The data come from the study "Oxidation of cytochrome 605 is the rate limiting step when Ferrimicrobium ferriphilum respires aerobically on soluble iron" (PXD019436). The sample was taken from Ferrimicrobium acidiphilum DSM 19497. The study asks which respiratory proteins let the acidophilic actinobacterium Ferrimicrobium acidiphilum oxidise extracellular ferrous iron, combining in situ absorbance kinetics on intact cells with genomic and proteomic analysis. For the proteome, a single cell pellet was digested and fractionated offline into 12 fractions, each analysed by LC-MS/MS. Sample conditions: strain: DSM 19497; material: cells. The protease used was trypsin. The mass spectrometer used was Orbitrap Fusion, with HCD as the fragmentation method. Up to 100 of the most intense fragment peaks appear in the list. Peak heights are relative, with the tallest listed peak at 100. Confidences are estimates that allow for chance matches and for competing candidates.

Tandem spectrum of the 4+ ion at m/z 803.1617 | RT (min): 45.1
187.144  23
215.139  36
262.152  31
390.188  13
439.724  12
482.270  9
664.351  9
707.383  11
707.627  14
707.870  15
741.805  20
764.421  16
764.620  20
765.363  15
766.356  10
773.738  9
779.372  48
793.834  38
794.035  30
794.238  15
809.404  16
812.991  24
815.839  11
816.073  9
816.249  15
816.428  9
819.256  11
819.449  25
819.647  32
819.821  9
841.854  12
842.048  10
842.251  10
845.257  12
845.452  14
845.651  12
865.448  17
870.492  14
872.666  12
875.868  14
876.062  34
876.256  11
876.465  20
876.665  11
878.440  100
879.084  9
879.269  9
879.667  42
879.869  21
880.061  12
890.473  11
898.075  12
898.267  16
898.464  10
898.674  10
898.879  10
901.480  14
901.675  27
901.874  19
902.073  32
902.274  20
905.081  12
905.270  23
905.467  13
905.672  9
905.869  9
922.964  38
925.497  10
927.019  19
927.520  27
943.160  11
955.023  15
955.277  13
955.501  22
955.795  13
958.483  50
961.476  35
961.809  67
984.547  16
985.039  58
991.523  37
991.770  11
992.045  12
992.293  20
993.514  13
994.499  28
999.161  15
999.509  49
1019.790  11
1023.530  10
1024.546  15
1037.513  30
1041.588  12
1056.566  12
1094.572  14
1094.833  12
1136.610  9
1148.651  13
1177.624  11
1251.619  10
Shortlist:
1) TLIPFHNAELSAAN[Deamidated]DELSHGSALLNSFLAR (strong, 85%)
Precursor error: +0.7 ppm | Backbone bonds with an ion: 9 of 29 | Protein: Foldase protein PrsA (prsA, A0A0D8FUV8) | Taxon: Ferrimicrobium acidiphilum
Identified fragments: 961.809 y27^3+ isotope, 958.483 y18^2+, 922.964 y17^2+, 215.139 b2, 961.476 y27^3+, 1037.513 y20^2+, 187.144 a2, 876.465 b8-18, 865.448 y16^2+, 999.161 y28^3+, 1148.651 y11, 707.383 y6, 1023.530 b9, 1136.610 b10